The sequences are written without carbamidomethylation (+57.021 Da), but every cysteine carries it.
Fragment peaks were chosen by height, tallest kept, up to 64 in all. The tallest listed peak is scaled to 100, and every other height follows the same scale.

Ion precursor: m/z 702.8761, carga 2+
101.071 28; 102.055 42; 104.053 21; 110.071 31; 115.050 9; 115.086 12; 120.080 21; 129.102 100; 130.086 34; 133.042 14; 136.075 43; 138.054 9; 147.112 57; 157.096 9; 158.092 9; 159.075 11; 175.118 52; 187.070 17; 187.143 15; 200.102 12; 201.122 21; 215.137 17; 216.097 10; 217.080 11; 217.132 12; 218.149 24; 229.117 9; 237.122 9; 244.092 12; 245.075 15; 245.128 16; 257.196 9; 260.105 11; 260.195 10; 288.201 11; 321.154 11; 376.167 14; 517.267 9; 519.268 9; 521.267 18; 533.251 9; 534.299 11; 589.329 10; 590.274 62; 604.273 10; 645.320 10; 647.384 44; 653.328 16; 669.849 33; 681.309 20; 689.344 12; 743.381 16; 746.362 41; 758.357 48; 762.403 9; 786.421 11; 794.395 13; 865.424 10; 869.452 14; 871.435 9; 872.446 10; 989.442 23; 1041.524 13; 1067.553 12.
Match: VCNRLDIPVYR
Confidence: firm, 99%
Modifications: only the fixed ones
Elemental formula: C61H101N19O17S
Calculated mass: 1403.7344 Da
Precursor mass error: +2.3 ppm
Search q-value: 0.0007
Protein match: Inosine-uridine preferring nucleoside hydrolase-like (LOC115576895, A0A671UFI0)
Measured neutral mass: 1403.738 Da
Residues the ladder does not order: N3-L5, P8-V9
Marked peaks:
175.118	y1+
758.357	b6+
647.384	y5+
136.075	immonium Y
653.328	y10++
133.042	immonium C(cam)
1067.553	b9+
321.154	y2-NH3+
534.299	y4+
260.105	b2+
872.446	b7+ 13C
871.435	b7+
762.403	y6+
517.267	y4-NH3+
158.092	y1-NH3+
Further peaks fit a co-eluting peptide: KKPFMLDEEGGEGVGGEEAK (3+, m/z 703.01): y1+ 147.112, y2+ 218.149, b2+ 257.196, y5+ 533.251, y6+ 590.274, y7+ 689.344, y8+ 746.362, y11+ 989.442

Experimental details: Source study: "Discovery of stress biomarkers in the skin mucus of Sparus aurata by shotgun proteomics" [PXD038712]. Taxonomy: Sparus aurata. Conditions of this sample: material: skin mucus; treatment: hypoxia. Digestion enzyme: trypsin. The mass spectrometer used for acquisition was Q Exactive.